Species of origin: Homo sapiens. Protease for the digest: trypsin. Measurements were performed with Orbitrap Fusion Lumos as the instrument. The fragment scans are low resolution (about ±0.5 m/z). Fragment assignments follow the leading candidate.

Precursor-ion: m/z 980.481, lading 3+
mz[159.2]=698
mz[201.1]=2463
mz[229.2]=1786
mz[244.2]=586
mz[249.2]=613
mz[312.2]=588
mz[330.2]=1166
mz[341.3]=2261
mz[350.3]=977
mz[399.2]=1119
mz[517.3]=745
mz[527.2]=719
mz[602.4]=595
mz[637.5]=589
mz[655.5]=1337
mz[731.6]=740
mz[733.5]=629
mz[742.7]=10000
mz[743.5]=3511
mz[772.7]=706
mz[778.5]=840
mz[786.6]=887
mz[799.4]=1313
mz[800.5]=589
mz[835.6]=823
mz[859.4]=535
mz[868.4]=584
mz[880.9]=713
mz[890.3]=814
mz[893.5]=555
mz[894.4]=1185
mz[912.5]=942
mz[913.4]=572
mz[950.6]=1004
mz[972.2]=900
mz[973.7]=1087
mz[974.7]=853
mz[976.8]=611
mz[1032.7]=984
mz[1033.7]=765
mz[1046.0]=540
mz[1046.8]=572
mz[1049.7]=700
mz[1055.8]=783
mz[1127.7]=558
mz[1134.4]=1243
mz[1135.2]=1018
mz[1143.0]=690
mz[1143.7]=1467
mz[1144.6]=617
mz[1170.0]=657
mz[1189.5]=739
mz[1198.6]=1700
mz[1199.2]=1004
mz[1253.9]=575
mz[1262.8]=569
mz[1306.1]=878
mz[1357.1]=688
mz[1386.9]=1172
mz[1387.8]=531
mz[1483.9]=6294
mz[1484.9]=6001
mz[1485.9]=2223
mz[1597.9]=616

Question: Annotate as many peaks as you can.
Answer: y2 = 244.2, y3 = 341.3, y6 = 655.5, y12 = 1386.9, y13 = 1483.9, y13²⁺ = 742.7, y16²⁺ = 973.7, y21²⁺ = 1198.6, y23²⁺ = 1306.1, b2 = 229.2, b3 = 330.2, b6 = 602.4, b16²⁺ = 890.3, y6-H2O = 637.5, y8-H2O = 835.6, y13-H2O²⁺ = 733.5, b3-H2O = 312.2, b4-H2O = 399.2, a2 = 201.1, y21³⁺ or y14²⁺ = 799.4, y19²⁺ or b20-H2O²⁺ = 1134.4, immonium W = 159.2, y12 isotope = 1387.8, y13 isotope = 1484.9

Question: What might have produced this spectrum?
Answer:
* DLTSQGAGTYWYLPPEC(+57.02)FVVGKEPPK, almost certain

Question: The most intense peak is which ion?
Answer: For m/z 742.7, the assignment is y13²⁺: the last 13 residues (PPECFVVGKEPPK), charge 2+.

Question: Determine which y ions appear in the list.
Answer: y2, y3, y6, y12, y13, y16, y21 and y23.

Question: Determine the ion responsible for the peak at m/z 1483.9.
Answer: m/z 1483.9, ion y13, the last 13 residues (PPECFVVGKEPPK), charge 1+.

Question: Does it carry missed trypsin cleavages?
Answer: 1: after K22.